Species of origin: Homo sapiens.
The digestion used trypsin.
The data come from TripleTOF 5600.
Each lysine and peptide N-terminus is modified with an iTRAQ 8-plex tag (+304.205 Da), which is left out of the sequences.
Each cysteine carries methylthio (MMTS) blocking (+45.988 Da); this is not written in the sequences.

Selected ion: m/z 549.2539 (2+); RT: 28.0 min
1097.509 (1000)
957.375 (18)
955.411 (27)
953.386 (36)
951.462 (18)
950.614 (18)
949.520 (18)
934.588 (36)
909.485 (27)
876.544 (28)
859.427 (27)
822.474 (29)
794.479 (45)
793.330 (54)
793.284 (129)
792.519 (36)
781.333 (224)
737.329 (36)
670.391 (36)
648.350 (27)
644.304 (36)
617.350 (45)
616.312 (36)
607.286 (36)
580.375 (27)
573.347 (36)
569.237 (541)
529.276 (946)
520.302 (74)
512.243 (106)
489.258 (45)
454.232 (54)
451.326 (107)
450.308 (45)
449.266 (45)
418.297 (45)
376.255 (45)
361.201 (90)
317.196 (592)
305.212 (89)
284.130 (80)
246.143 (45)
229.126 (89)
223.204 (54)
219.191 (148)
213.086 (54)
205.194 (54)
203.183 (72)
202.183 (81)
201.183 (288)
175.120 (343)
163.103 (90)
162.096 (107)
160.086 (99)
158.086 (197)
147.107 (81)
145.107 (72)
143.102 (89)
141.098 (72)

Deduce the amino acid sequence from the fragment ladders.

With m/z 549.2539 and charge 2+, the precursor has a neutral mass of 1096.493 Da.

y series, C-terminal end first, starting from the mass of water plus a proton (19.018):
y1 175.120: +156.102 = R
y3 317.196: +142.076 = perhaps A + A
y5 529.276: +212.080 = possibly D + P
y6 644.304: +115.028 = D
Last y ion to whole peptide (MH+): 453.20 = C(+45.99) with the terminal +304.21

What the steps support is CD[212.080 Da][142.076 Da]R; they leave the rest open.

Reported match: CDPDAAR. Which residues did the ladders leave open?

212.080: PD, 212.080 by calculation
142.076: AA, 142.074 by calculation
Whole peptide: calculated 1096.495 Da, measured 1096.493.

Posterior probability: 0.90
Explained peaks: 1097.51 [prec], 529.28 [y5], 317.20 [y3], 569.24 [b2], 175.12 [y1], 305.21 [tag ion], 644.30 [y6]